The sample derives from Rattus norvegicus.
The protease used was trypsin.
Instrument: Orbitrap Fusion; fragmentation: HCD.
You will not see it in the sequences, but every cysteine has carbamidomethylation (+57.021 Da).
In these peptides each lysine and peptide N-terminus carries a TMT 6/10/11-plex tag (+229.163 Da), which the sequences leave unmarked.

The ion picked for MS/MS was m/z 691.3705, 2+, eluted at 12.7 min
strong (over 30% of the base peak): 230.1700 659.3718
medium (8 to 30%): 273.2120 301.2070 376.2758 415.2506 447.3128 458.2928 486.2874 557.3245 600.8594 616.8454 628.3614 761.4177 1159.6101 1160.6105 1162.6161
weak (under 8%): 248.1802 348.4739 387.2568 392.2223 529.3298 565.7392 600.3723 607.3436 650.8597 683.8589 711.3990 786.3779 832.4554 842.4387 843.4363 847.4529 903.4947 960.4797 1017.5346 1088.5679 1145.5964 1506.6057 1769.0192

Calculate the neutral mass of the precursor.
It comes to 1380.726 Da, via (m/z − 1.00728) × 2.

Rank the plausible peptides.
ANAAAM(+15.99)CAK
Estimated probability: 99%

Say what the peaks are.
  230.1700 whole tag
  273.2120 a1
  301.2070 b1
  376.2758 y1
  387.2568 a2
  415.2506 b2
  447.3128 y2
  458.2928 a3
  486.2874 b3
  529.3298 a4
  557.3245 b4
  607.3436 y3
  628.3614 b5
  659.3718 prec-CH4SO++
  711.3990 b6-CH4SO
  761.4177 y5-CH4SO
  832.4554 y6-CH4SO
  903.4947 y7-CH4SO
  1017.5346 y8-CH4SO

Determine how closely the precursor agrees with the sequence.
m/z calculated: 691.3702. Resulting error: +0.4 ppm.

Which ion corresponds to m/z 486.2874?
The peak at m/z 486.2874 belongs to b3, i.e. the first 3 residues (ANA), charge 1+.

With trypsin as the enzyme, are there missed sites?
Count: 0.